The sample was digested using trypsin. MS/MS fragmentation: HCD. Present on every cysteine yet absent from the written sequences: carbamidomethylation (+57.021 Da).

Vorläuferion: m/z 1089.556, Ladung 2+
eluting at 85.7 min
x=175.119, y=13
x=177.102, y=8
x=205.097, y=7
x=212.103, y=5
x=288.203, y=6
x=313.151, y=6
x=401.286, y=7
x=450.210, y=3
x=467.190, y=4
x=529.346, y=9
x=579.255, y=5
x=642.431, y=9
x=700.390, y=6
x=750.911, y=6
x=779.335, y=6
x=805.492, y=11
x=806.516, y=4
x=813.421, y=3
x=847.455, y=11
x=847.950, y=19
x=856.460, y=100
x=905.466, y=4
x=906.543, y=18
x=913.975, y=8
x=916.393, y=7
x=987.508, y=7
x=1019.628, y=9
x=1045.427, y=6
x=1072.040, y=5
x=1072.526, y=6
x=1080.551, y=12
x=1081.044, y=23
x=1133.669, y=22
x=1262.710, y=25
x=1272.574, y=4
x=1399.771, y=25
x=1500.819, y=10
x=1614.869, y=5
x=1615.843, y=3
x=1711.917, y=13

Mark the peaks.
175.119 (y1 +R) | 288.203 (y2 +L) | 401.286 (y3 +L) | 529.346 (y4 +Q) | 642.431 (y5 +L) | 805.492 (y6 +Y) | 906.543 (y7 +T) | 1019.628 (y8 +L) | 1133.669 (y9 +N) | 1262.710 (y10 +E) | 1399.771 (y11 +H) | 700.390 (y11++) | 1500.819 (y12 +T) | 750.911 (y12++) | 1614.869 (y13 +N) | 1711.917 (y14 +P) | 856.460 (y14++) | 913.975 (y15++ +D) | 987.508 (y16++ +F) | 205.097 (b2 +GF) | 467.190 (b4 +FD) | 779.335 (b7 +PNT) | 916.393 (b8 +H) | 1045.427 (b9 +E) | 1272.574 (b11 +NL) | 847.455 (y14-H2O++) | 847.950 (y14-NH3++) | 905.466 (y15-NH3++) | 177.102 (a2) | 1080.551 (p-H2O++) | 1081.044 (p-NH3++) | 212.103 (PN internal) | 313.151 (PNT internal) | 450.210 (PNTH internal) | 579.255 (PNTHE internal)

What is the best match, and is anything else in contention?
GFFDPNTHENLTYLQLLR, very strong

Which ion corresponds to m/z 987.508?
You are looking at y16++ at m/z 987.508, which corresponds to the last 16 residues (FDPNTHENLTYLQLLR), charge 2+.

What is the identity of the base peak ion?
The ion at m/z 856.460 is y14++, corresponding to the last 14 residues (PNTHENLTYLQLLR), charge 2+.

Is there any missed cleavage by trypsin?
None present.

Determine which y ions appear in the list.
y1, y2, y3, y4, y5, y6, y7, y8, y9, y10, y11, y12, y13, y14, y15 and y16.